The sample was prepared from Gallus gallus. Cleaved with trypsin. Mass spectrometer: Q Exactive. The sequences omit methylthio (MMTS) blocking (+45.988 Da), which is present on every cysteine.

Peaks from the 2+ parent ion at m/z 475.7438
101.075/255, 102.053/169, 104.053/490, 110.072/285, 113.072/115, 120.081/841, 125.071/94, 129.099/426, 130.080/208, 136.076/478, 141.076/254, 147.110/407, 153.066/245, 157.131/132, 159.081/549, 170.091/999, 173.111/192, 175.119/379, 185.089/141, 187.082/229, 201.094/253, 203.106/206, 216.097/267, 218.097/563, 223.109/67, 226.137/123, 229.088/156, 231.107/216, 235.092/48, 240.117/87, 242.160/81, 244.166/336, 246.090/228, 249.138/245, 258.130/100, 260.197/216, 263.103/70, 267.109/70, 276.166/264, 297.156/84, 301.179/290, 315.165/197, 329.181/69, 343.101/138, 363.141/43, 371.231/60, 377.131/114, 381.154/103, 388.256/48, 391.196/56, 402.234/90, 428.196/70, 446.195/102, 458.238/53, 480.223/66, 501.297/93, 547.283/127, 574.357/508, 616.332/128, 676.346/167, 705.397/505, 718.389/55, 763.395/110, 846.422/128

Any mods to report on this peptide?
Nope.

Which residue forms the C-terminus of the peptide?
Residue: lysine (K).

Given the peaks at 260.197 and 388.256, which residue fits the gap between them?
Difference 128.059, in line with glutamine (Q) (residue mass 128.059).

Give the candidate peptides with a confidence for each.
1. NMMVSQLK (very likely, 95%)

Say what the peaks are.
M immonium 104.053
a(2) 218.097
b(2) 246.090
y(2) 260.197
y(3)-NH3 371.231
b(3) 377.131
y(3) 388.256
y(5) 574.357
y(6) 705.397

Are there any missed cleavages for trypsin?
Missed sites: 0.

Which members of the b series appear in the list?
b2 and b3.

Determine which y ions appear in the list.
y2, y3, y5 and y6.

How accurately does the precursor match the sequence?
Theoretical m/z = 475.7435, thus error = +0.6 ppm.